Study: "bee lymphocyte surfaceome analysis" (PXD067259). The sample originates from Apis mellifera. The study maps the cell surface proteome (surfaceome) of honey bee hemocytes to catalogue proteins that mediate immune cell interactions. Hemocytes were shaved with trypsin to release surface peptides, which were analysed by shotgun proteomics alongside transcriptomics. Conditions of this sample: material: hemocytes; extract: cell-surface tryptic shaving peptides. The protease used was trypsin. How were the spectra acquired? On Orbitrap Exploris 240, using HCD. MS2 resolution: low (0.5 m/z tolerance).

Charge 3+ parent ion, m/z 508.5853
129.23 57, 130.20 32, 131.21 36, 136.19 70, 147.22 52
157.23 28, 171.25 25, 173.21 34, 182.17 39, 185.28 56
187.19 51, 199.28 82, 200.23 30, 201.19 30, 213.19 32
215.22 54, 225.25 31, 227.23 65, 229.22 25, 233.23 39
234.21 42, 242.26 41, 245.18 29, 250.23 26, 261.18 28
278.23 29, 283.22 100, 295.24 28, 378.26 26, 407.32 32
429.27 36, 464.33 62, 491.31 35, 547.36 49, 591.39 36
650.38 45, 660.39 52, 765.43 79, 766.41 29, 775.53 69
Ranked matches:
- KEGTMLVDGEGPYK - very strong
Modified residues: none
Elemental formula: C66H106N16O23S
Calculated mass: 1522.7337 Da
Bond coverage: 7 of 13
Protein match: Basement membrane-specific heparan sulfate proteoglycan core protein isoform X32 (LOC409722, A0A7M7MMJ1)
Observed mass: 1522.734 Da
Stretches of unproven order: K1-M5, G9-E10, P12-Y13
What each peak is: 129.23 y1-H2O, 136.19 immonium Y, 147.22 y1, 407.32 y3, 464.33 y4, 547.36 b5, 650.38 y6, 660.39 b6, 765.43 y7, 766.41 y7 13C